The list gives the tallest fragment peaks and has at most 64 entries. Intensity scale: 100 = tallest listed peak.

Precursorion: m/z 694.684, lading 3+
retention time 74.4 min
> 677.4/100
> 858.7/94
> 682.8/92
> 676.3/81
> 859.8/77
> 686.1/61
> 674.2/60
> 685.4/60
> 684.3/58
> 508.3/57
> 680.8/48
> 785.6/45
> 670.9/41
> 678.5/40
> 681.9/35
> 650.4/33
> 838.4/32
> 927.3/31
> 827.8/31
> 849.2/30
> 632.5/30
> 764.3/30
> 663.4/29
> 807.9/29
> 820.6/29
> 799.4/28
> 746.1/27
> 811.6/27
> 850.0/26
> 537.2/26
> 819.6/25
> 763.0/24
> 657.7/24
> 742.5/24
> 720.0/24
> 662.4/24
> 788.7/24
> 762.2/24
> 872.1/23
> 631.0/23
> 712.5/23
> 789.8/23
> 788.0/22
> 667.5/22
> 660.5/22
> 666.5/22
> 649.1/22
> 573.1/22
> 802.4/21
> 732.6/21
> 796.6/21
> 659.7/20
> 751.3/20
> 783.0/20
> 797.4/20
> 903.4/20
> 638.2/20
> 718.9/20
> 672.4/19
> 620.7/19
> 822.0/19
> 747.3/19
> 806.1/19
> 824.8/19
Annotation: y4 (537.2); y11(2+) (670.9); y5 (684.3); y6 (785.6); y14(2+) (827.8); y16(2+) (927.3)
Top candidate: EVTVQNAPVMDITFSQFR (0.90)
Chemical formula: C92H144N24O29S
Backbone bonds with an ion: 6 of 17
Neutral mass: 2081.030 Da
Order taken from the database: E1-V2, T3-V4, Q5-A7, P8-I12, S15-R18

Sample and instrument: The sample is from Magallana gigas. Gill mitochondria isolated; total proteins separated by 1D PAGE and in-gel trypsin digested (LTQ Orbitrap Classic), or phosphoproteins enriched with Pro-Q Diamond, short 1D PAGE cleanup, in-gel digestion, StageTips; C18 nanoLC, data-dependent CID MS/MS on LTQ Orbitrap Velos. Conditions of this sample: material: gill mitochondria. Proteins were subjected to digestion with trypsin. Peptide fragmentation: CID. Fragment tolerance: 0.5 m/z.